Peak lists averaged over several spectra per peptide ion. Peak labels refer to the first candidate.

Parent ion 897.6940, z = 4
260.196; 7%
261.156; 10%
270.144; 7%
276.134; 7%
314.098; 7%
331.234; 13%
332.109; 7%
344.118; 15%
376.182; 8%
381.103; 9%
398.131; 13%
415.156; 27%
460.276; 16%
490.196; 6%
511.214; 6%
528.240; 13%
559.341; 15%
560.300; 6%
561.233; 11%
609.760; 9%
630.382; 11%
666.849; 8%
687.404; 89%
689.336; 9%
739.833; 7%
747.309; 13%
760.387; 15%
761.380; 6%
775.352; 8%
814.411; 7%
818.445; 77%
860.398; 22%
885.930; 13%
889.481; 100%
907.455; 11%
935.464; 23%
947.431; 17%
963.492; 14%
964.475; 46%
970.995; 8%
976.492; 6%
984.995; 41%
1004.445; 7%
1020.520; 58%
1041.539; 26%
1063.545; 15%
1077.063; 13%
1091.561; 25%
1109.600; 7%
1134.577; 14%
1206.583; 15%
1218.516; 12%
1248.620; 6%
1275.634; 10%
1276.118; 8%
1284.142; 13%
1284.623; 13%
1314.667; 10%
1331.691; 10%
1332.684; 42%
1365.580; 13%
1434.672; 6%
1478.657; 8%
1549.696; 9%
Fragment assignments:
260.196 → y2+ +LK
331.234 → y3+ +A
460.276 → y4+ +E
559.341 → y5+ +V
630.382 → y6+ +A
687.404 → y7+ +G
818.445 → y8+ +M
889.481 → y9+ +A
1020.520 → y10+ +M
1091.561 → y11+ +A
1206.583 → y12+ +D
490.196 → b4+
561.233 → b5+ +A
747.309 → b6+ +W
860.398 → b7+ +L
947.431 → b8+ +S
1004.445 → b9+ +G
885.930 → b16++
935.464 → b17++ +V
984.995 → b18++ +V
1041.539 → b19++ +I
1077.063 → b20++ +A
1134.577 → b21++ +N[Deamidated]
1284.623 → b24++ +NDA
1284.142 → y25-NH3++
976.492 → b18-NH3++
1276.118 → b24-NH3++
Ranked matches:
#1 DKMDAWLSGPNANKIEVVIAN[Deamidated]NDAMAMGAVEALK, probability 80%
#2 DKMDAWLSGPNANKIEVVIANN[Deamidated]DAMAMGAVEALK, probability 20%
The site of the modification is ambiguous.
Protein: D-galactose/methyl-galactoside binding periplasmic protein MglB (mglB, P0AEE5)
Position in protein: 213-246

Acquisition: This sample is of Escherichia coli origin. Peptide fragmentation: HCD.